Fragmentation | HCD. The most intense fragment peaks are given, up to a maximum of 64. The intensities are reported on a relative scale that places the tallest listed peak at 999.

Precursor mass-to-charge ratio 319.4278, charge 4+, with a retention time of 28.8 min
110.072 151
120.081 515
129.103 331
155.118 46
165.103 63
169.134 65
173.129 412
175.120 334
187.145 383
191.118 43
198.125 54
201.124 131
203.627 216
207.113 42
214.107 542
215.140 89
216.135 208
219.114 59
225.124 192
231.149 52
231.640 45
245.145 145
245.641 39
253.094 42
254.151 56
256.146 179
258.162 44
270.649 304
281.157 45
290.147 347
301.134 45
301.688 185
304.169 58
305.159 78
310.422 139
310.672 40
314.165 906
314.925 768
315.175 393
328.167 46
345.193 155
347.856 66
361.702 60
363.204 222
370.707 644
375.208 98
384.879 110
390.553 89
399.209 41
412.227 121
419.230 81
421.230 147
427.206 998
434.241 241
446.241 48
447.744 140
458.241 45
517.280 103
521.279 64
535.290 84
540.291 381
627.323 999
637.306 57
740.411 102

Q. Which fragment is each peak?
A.
175.120  y1 +R
290.147  y2 +D
427.206  y3 +H
214.107  y3(2+)
540.291  y4 +L
270.649  y4(2+)
627.323  y5 +S
314.165  y5(2+)
740.411  y6 +L
370.707  y6(2+)
421.230  y7(2+) +T
281.157  y7(3+)
216.135  b2 +SK
363.204  b3 +F
434.241  b4 +A
535.290  b5 +T
305.159  y5-18(2+)
361.702  y6-18(2+)
412.227  y7-18(2+)
447.744  y8-18(2+)
521.279  y9-18(2+)
198.125  b2-18
345.193  b3-18
517.280  b5-18
314.925  p-18(4+)
173.129  LS-28 internal
187.145  TL-28 internal
191.118  FA-28 internal
201.124  LS internal
215.140  TL internal
219.114  FA internal
253.094  HD internal
110.072  immonium H
120.081  immonium F
315.175  p-18(4+) isotope

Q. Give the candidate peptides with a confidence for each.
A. SKFATLSLHDR
Probability: 99%